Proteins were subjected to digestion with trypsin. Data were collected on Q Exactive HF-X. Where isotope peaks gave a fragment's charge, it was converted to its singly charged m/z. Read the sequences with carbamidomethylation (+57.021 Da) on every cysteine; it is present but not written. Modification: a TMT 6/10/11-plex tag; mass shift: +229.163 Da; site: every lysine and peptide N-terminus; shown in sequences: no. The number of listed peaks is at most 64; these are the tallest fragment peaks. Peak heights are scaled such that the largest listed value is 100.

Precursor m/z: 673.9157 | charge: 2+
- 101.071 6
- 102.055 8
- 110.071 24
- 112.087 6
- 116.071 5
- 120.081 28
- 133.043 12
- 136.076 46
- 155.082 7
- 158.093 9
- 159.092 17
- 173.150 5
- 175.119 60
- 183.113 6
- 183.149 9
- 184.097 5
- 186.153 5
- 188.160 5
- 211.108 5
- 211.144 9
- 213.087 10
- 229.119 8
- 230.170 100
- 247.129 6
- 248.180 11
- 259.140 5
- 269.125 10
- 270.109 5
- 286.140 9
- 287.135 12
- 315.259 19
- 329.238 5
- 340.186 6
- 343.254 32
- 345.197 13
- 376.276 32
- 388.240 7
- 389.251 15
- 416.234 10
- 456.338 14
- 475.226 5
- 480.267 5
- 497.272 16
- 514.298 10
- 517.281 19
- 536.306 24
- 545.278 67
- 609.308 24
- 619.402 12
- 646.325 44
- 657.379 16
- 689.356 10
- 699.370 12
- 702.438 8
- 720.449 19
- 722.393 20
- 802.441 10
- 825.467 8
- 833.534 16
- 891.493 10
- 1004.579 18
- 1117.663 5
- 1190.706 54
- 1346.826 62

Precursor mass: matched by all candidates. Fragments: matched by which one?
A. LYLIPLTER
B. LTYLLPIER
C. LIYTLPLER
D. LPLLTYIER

LIYTLPLER, option C. Ion types: b and y; matched: 4 for A, 6 for B, 9 for C and 3 for D.

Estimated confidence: confident
Fragment annotation: imm(E) = 102.055; imm(R-17) = 112.087; imm(Y) = 136.076; y1-17 = 158.093; y1 = 175.119; cleaved tag = 230.170; y2-17 = 287.135; a1 = 315.259; internal PLE = 340.186; b1 = 343.254; b2 = 456.338; y4-17 = 497.272; y4 = 514.298; b3 = 619.402; b4-18 = 702.438; b4 = 720.449; b5 = 833.534; y7 = 891.493; y8 = 1004.579; parent = 1346.826